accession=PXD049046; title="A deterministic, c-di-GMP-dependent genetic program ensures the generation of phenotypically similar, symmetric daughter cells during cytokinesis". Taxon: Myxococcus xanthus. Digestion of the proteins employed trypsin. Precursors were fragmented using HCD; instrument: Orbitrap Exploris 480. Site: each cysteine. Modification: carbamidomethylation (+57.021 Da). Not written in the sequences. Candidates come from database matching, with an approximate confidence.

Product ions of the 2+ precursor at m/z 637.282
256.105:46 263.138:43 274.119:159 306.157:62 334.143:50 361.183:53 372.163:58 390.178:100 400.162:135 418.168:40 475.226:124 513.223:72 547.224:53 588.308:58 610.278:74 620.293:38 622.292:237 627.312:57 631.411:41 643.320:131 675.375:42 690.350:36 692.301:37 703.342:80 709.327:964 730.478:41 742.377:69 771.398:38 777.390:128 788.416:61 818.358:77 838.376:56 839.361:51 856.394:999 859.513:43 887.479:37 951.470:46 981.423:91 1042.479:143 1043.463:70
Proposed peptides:
#1 SGSWFSFNGER (0.99)
Calculated mass: 1272.5523 Da
Intensity explained: 69%
Backbone bonds with an ion: 6 of 10
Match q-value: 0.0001
Fragment ions: internal SW-H2O at 256.105, internal SW at 274.119, y3 at 361.183, a4 at 390.178, b4-H2O at 400.162, b4 at 418.168, y4 at 475.226, y8-NH3 2+ at 513.223, b5-H2O at 547.224, y5 at 622.292, y6-NH3 at 692.301, y6 at 709.327, y7-H2O at 838.376, y7-NH3 at 839.361, y7 at 856.394, y8 at 1042.479